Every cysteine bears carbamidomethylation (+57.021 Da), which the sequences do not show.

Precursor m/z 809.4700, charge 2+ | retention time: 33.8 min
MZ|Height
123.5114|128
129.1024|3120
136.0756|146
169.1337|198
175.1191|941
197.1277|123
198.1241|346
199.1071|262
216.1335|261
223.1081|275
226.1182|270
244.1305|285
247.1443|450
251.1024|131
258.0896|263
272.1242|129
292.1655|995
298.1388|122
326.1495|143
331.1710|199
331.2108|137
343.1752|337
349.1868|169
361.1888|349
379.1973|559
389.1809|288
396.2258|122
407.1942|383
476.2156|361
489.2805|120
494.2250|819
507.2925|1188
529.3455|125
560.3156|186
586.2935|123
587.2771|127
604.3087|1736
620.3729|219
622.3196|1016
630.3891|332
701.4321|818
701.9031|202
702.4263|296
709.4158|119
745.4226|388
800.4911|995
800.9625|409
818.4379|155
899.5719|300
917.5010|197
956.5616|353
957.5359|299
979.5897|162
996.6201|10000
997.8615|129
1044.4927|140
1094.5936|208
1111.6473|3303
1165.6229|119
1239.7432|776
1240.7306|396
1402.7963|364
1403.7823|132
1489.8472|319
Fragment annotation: [(175.12, "y1"), (529.35, "y4"), (630.39, "y5"), (701.43, "y6"), (800.49, "y7"), (899.57, "y8"), (996.62, "y9"), (1111.65, "y10"), (1239.74, "y11"), (620.37, "y11²⁺"), (1402.80, "y12"), (701.90, "y12²⁺"), (1489.85, "y13"), (745.42, "y13²⁺"), (216.13, "b2"), (379.20, "b3"), (507.29, "b4"), (622.32, "b5"), (818.44, "b7"), (917.50, "b8"), (979.59, "y9-NH3"), (198.12, "b2-H2O"), (199.11, "b2-NH3"), (361.19, "b3-H2O"), (489.28, "b4-H2O"), (604.31, "b5-H2O"), (800.96, "precursor-NH3²⁺"), (169.13, "int. PV-CO"), (197.13, "int. PV"), (223.11, "int. SY-CO"), (244.13, "int. KD"), (251.10, "int. SY"), (292.17, "int. YK"), (407.19, "int. YKD"), (494.23, "int. SYKD"), (136.08, "Y immonium")]
Putative peptide: KSYKDPVVATQIIR
Probability correct: 99%
Not ruled out: none
Modified residues: none
Molecular formula: C73H124N20O21
Calculated mass: 1616.9250 Da
Precursor mass error: +0.3 ppm
Explained intensity: 77%
Bonds covered: 11 of 13
Protein's organism: Streptomyces peucetius
Measured neutral mass: 1616.925 Da
Order taken from the database: Q11-I13

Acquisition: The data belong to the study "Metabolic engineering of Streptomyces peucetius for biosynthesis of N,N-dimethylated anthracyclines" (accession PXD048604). The sample was taken from Streptomyces peucetius subsp. caesius. The industrial Streptomyces peucetius strain G001 was engineered with aclarubicin and rhodomycin pathway genes and a dnrS deletion to produce N,N-dimethylated anthracyclines. Label-free quantitative proteomics of the engineered strain MAG304, grown in E1 medium and harvested after 2, 3 or 4 days, was used to check whether the P450 DoxA is abundant enough. Digested with trypsin. How were the spectra acquired? On Q Exactive HF, using HCD.